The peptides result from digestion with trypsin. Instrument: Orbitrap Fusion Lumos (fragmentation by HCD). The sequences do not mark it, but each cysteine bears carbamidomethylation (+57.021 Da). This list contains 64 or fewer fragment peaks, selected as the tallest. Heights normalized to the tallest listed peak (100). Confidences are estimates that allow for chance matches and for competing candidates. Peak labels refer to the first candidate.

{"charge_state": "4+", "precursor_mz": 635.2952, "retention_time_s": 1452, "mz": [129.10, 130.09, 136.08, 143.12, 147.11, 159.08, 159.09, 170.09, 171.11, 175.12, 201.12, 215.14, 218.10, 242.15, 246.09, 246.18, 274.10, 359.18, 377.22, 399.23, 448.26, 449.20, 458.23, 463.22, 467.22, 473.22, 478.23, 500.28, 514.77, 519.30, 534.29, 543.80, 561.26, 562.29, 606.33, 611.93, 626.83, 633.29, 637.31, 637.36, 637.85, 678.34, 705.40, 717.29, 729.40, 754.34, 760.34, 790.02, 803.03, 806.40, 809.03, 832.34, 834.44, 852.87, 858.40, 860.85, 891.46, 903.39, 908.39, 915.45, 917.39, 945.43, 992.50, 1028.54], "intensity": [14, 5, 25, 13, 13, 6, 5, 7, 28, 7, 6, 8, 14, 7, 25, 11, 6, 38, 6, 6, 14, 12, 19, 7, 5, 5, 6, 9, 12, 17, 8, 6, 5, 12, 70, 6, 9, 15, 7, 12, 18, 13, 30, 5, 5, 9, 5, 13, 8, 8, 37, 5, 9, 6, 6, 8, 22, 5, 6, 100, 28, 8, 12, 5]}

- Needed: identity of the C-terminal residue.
  K, that is, lysine.

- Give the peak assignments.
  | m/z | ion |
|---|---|
| 606.33 | y6 |
| 809.03 | y23+++ |
| 705.40 | y7 |
| 917.39 | b17++ |
| 171.11 | b2 |
| 136.08 | imm Y |
| 891.46 | y9 |
| 519.30 | y5 |
| 448.26 | y4 |
| 129.10 | y1-H2O |
| 790.02 | y22+++ |
| 147.11 | y1 |
| 143.12 | a2 |
| 992.50 | y10 |
| 246.18 | y2 |
| 834.44 | y8 |
| 242.15 | b3 |
| 377.22 | y3 |
| 159.08 | internal-TG |
| 852.87 | b16++ |
| 908.39 | b17-H2O++ |
| 611.93 | b17+++ |
| 130.09 | y1-NH3 |

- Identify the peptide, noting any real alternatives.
  LGAENCSEHEKGAYTGEVSAAMVK 0.99

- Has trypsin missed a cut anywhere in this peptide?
  1, on the C-terminal side of K11.